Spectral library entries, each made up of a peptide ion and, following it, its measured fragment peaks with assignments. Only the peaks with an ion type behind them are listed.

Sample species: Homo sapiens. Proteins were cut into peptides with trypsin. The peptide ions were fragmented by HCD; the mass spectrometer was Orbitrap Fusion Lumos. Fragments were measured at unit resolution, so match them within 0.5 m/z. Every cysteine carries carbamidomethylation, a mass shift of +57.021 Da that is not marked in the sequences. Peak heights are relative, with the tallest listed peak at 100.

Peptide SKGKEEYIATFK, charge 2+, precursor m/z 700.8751
129.1 : 100 [y1-H2O]; 147.1 : 44 [y1]; 199.2 : 47 [b2-NH3]; 216.1 : 46 [b2]; 294.2 : 31 [y2]; 395.4 : 29 [y3]; 466.2 : 33 [y4]; 502.2 : 37 [a5]; 530.3 : 28 [b5]; 579.5 : 38 [y5];
593.3 : 40 [y10++]; 657.5 : 63 [y11++]; 692.1 : 87 [precursor-H2O++]; 871.5 : 36 [y7]; 1000.5 : 47 [y8]; 1001.5 : 34 [y8 13C]; 1185.6 : 94 [y10]; 1186.6 : 62 [y10 13C]
Probability: 99%

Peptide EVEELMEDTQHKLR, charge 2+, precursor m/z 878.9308
175.2 : 19 [y1]; 201.1 : 27 [a2]; 211.2 : 13 [b2-H2O]; 229.1 : 22 [b2]; 288.2 : 17 [y2]; 340.1 : 23 [b3-H2O]; 358.3 : 15 [b3]; 416.3 : 20 [y3]; 469.2 : 12 [b4-H2O]; 487.2 : 25 [b4];
553.3 : 23 [y4]; 572.4 : 10 [a5]; 582.3 : 12 [b5-H2O]; 600.3 : 12 [b5]; 636.0 : 19 [y10++]; 681.5 : 10 [y5]; 700.5 : 28 [y11++]; 765.1 : 44 [y12++]; 782.5 : 33 [y6]; 783.4 : 14 [y6 13C];
860.3 : 10 [b7]; 869.8 : 46 [precursor-H2O++]; 897.5 : 43 [y7]; 898.5 : 18 [y7 13C]; 1008.4 : 11 [y8-H2O]; 1026.6 : 62 [y8]; 1027.5 : 37 [y8 13C]; 1157.6 : 100 [y9]; 1158.6 : 60 [y9 13C]; 1270.7 : 45 [y10];
1271.7 : 24 [y10 13C]; 1323.6 : 11 [b11-H2O]; 1399.7 : 15 [y11]
Probability: 99%